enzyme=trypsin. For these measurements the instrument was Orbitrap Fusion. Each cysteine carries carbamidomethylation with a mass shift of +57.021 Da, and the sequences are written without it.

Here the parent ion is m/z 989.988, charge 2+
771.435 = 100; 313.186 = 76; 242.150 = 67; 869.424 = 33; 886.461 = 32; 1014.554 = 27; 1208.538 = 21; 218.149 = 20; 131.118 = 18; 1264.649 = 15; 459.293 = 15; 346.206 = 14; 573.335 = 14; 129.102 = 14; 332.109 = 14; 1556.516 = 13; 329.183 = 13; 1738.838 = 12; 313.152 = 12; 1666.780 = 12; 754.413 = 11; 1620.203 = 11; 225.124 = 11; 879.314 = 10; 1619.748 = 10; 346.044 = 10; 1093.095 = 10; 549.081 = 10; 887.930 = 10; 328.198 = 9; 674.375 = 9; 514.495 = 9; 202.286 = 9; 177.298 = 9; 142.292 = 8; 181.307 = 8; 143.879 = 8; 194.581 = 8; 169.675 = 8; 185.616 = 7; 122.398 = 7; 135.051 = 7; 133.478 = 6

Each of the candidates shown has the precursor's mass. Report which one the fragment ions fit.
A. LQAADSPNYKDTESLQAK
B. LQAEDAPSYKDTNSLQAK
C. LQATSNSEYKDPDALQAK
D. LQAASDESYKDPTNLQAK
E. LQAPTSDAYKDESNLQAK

Selected: D, LQAASDESYKDPTNLQAK. Totals of matched b and y ions: 7 for A, 7 for B, 7 for C, 14 for D and 8 for E.

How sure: 0.99
Peak identities: y7 771.435, b3 313.186, b2 242.150, y16^2 869.424, y8 886.461, y9 1014.554, b11 1208.538, y2 218.149, y11 1264.649, y4 459.293, y3 346.206, y5 573.335, y1-H2O 129.102, int. SDE 332.109, y3-NH3 329.183, int. PTN 313.152, y15 1666.780, y7-NH3 754.413, b2-NH3 225.124, y3-H2O 328.198, y6 674.375